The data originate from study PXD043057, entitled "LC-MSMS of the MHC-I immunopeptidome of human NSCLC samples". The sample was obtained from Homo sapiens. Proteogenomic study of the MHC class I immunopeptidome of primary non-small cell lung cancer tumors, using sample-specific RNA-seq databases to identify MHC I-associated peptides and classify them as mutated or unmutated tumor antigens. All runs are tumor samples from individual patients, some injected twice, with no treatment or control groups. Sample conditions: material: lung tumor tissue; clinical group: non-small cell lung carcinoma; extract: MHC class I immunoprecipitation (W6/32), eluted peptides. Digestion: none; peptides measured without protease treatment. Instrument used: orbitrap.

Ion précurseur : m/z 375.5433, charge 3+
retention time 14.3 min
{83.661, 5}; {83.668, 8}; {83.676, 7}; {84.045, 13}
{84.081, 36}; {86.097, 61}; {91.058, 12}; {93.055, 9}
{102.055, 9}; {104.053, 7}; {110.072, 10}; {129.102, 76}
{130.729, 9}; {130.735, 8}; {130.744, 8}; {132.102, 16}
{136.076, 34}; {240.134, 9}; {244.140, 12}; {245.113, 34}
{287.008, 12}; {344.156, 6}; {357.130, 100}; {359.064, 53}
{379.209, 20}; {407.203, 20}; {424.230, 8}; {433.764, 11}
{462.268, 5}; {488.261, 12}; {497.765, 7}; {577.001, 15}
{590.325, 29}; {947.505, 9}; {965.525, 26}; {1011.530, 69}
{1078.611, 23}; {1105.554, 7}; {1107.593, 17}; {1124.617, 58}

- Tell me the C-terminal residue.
  Leucine or isoleucine, symbol L/I.

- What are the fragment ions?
  84.045 is immonium Q-NH3, 84.081 is immonium K-NH3, 86.097 is immonium L/I, 132.102 is y1, 136.076 is immonium Y, 244.140 is b2, 379.209 is a3, 407.203 is b3, 462.268 is y4, 488.261 is b8-H2O++, 590.325 is y5, 1124.617 is p

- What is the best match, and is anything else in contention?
  RSYKQRSSL (0.99)

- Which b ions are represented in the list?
  b2 and b3.

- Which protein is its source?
  DNA-binding protein Ikaros (IKZF1, Q13422), residues 208 to 216; the same sequence is also encoded elsewhere (other genes: 2).

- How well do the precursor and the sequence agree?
  Taking 375.5439 as the calculated m/z, the error equals -1.5 ppm.

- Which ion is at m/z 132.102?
  The ion observed at m/z 132.102 is y1. It represents the last residue (L), charge 1+.